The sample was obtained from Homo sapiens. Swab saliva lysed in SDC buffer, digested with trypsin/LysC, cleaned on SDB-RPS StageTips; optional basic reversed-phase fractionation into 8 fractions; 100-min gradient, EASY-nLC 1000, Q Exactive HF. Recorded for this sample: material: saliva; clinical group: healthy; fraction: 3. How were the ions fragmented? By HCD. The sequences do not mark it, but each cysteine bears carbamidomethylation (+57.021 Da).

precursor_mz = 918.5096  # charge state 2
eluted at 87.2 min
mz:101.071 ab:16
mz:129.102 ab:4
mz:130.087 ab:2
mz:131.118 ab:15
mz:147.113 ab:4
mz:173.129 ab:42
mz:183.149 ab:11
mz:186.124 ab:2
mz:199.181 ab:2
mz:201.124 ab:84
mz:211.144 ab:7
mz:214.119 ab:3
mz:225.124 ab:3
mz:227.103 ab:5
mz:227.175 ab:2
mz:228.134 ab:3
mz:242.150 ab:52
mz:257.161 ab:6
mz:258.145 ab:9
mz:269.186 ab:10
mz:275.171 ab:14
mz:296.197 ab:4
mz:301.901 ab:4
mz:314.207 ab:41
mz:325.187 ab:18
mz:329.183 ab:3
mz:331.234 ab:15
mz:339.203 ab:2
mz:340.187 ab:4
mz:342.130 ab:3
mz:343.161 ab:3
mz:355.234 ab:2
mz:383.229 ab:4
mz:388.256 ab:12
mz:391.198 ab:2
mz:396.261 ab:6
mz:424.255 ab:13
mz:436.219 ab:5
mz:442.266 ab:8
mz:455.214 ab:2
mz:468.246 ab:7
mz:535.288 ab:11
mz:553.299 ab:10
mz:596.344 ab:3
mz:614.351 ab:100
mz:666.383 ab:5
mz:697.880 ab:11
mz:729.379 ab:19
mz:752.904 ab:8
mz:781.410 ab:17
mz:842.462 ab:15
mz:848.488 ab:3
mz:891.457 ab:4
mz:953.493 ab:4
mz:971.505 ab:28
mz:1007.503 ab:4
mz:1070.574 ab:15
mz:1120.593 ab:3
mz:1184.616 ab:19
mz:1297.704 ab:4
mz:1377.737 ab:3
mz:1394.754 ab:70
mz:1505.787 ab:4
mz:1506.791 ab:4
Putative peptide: SLLQPLNVEIDPEIQK, almost certain
PTMs: none; Elemental formula: C82H138N20O27; Precursor mass error: +0.3 ppm; Matched intensity: 87%; Organism: Homo sapiens; Residues whose order the peaks leave open: S1-L2, P12-E13
Fragment ions: 614.35: y5; 201.12: b2; 1394.75: y12; 242.15: internal LQ; 173.13: a2; 314.21: b3; 971.51: y8; 729.38: y6; 1184.62: y10; 325.19: internal PLN; 101.07: imm. Q; 842.46: y7; 1070.57: y9; 275.17: y2; 424.26: b4-H2O; 388.26: y3; 697.88: y12 2+; 183.15: internal PL-CO; 553.30: internal PLNVE; 258.15: y2-NH3; 442.27: b4; 752.90: y13-H2O 2+; 211.14: internal PL; 468.25: internal PEIQ; 257.16: y2-H2O; 666.38: internal PLNVEI; 227.10: internal PE; 147.11: y1; 340.19: internal PEI; 953.49: y8-H2O; 1506.79: y13-NH3 13C; 1297.70: y11; 296.20: b3-H2O; 1505.79: y13-NH3; 129.10: y1-H2O; 1377.74: y12-NH3; 228.13: internal LN; 343.16: internal NVE; 848.49: b8-NH3; 596.34: y5-H2O; 342.13: internal DPE; 214.12: internal NV; 355.23: internal LLQ; 339.20: internal LQP; 130.09: y1-NH3; 186.12: internal NV-CO; 227.18: internal LL; 199.18: internal LL-CO; 455.21: internal EIDP